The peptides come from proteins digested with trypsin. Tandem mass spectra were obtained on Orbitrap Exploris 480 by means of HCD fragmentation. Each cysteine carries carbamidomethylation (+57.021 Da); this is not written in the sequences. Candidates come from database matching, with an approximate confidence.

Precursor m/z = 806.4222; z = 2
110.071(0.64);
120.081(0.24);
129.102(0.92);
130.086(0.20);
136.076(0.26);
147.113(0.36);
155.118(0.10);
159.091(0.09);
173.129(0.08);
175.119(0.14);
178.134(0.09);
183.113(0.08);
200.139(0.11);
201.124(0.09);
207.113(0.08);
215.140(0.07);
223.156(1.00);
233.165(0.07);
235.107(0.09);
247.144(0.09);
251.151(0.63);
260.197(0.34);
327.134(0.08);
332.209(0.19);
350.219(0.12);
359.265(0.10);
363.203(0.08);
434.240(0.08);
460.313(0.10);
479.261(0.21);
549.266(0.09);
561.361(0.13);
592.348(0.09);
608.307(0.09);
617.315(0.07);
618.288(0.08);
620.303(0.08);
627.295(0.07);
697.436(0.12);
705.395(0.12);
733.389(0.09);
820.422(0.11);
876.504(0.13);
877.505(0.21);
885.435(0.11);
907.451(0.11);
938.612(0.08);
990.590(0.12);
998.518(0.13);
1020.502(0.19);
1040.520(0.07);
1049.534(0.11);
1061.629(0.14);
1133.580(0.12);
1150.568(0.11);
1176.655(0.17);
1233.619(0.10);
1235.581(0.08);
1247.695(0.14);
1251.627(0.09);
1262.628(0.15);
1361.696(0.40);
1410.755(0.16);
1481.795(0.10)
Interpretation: HIVEIAEDMNTVIK
Reliability: confident, 99%
Next best: none close
Molecular formula: C70H118N18O23S
Precursor mass error: -2.4 ppm
Explained intensity: 60%
Bonds covered: 10 of 13
Labelled peaks: 110.071 imm. H; 129.102 y1-H2O; 130.086 y1-NH3; 147.113 y1; 173.129 int. TV-CO; 183.113 int. TV-H2O; 201.124 int. TV; 223.156 a2; 251.151 b2; 260.197 y2; 332.209 b3-H2O; 350.219 b3; 359.265 y3; 460.313 y4; 479.261 b4; 592.348 b5; 618.288 b11-H2O++; 627.295 b11++; 705.395 y6; 820.422 y7; 907.451 b8; 1020.502 y9; 1133.580 y10; 1235.581 b11-H2O; 1262.628 y11; 1361.696 y12